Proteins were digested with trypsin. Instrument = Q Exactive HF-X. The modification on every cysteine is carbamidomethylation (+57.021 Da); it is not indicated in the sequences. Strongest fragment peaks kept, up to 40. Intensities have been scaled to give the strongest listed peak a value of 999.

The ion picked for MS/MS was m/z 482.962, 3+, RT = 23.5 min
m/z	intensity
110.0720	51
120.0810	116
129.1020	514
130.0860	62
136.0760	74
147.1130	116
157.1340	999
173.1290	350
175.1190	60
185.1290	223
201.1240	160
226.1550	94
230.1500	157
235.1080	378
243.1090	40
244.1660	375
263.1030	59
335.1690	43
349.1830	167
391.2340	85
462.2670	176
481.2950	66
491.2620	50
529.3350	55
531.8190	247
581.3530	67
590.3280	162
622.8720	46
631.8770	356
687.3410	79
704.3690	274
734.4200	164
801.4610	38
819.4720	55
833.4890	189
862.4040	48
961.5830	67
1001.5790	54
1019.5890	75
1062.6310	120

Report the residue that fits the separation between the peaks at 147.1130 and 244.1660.
Spacing 97.0530 -> proline (P), residue mass 97.0528.

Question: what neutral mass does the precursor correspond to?
1445.864 Da = 3 × (m/z − 1.00728).

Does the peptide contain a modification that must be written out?
Modifications to report: none.

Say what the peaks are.
y1 147.1130, y2 244.1660, y3 391.2340, y6 734.4200, y7 833.4890, y8 961.5830, y8(2+) 481.2950, y9 1062.6310, y9(2+) 531.8190, y10(2+) 581.3530, y11(2+) 631.8770, b2 185.1290, y1-H2O 129.1020, y1-NH3 130.0860, y2-H2O 226.1550, y11-H2O(2+) 622.8720, a2 157.1340, internal-TV-CO 173.1290, internal-TV 201.1240, internal-TK 230.1500, internal-SQKF 491.2620, immonium F 120.0810

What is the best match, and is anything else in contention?
AITVTKVSQKFPK (0.99)
Probably mixed in: DFNQLSSR (2+), giving y1 175.1190, b2 263.1030, y3 349.1830, y4 462.2670, y5 590.3280, y6 704.3690